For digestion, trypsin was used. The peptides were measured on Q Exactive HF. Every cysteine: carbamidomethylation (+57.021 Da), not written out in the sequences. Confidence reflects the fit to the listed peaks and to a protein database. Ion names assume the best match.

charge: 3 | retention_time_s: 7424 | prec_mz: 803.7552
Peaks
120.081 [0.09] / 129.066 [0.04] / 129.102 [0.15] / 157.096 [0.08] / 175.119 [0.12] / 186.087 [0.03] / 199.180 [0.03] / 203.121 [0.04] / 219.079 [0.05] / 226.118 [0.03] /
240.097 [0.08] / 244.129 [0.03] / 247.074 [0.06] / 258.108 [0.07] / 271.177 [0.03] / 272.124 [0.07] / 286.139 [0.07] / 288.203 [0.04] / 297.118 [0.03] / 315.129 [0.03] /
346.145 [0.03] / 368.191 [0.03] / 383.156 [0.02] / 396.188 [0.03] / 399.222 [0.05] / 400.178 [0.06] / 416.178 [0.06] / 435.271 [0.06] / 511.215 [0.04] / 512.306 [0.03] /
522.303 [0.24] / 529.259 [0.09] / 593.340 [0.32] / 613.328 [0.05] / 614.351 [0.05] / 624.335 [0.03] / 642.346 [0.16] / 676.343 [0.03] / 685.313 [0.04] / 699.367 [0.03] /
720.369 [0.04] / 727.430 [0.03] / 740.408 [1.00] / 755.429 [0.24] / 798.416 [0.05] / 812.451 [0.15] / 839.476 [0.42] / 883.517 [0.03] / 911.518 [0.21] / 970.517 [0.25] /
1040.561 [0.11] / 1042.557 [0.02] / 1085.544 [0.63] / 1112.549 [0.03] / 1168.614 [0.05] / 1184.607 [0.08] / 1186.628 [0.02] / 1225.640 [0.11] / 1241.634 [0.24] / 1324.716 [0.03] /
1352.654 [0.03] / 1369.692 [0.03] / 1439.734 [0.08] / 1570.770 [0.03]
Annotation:
120.081 imm F
129.102 internal-GV-CO
157.096 internal-GV
175.119 y(1)
186.087 internal-QG
219.079 internal-DM-CO
226.118 b(2)-H2O
240.097 internal-EQ-H2O
244.129 b(2)
247.074 internal-DM
258.108 internal-EQ
271.177 y(2)-NH3
272.124 internal-GVD
286.139 internal-GDL
288.203 y(2)
297.118 internal-EQG-H2O
315.129 internal-EQG
346.145 internal-VDM
399.222 internal-GDLL
416.178 b(4)
435.271 y(3)
522.303 y(4)
529.259 b(5)
593.340 y(5)
613.328 b(12)++
614.351 a(6)
624.335 b(6)-H2O
642.346 b(6)
676.343 y(12)-H2O++
720.369 b(14)++
727.430 a(7)
740.408 y(6)
755.429 b(7)
812.451 b(8)
839.476 y(7)
911.518 b(9)
970.517 y(8)
1040.561 b(10)
1085.544 y(9)
1168.614 b(11)
1184.607 y(10)
1225.640 b(12)
1241.634 y(11)
1324.716 b(13)
1352.654 y(12)-NH3
1369.692 y(12)
1439.734 b(14)
1570.770 b(15)
First choice: DKGDLLLGVEQGVDMVFASFIR
Estimated confidence: 0.98
Theoretical neutral mass: 2408.2410 Da
Error: +1.2 ppm
Neutral mass: 2408.244 Da